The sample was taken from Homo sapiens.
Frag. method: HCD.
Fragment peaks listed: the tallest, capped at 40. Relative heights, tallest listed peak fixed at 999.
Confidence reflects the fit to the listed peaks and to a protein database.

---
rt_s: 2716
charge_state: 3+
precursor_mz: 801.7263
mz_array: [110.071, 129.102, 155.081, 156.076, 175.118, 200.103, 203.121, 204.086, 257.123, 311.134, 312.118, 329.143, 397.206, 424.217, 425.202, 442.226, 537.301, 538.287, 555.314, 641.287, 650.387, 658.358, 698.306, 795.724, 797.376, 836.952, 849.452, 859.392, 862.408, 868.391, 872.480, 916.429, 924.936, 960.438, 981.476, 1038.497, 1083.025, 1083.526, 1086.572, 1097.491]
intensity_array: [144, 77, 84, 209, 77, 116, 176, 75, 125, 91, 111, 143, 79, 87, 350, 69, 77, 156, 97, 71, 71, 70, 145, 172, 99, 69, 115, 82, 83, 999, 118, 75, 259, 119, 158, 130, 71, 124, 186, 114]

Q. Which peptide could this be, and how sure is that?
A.
- QAELLLPGAEFHHYVGGPTETH: confident

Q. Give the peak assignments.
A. 110.071 [immonium H]; 155.081 [internal PG]; 156.076 [y1]; 200.103 [b2]; 257.123 [y2]; 311.134 [b3-H2O]; 312.118 [b3-NH3]; 329.143 [b3]; 424.217 [b4-H2O]; 425.202 [b4-NH3]; 442.226 [b4]; 537.301 [b5-H2O]; 538.287 [b5-NH3]; 555.314 [b5]; 641.287 [y6]; 650.387 [b6-H2O]; 698.306 [y7]; 795.724 [p-H2O+++]; 797.376 [y8]; 859.392 [y16-H2O++]; 868.391 [y16++]; 924.936 [y17++]; 960.438 [y9]; 981.476 [y18++]; 1097.491 [y10]

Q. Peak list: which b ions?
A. b2, b3, b4 and b5.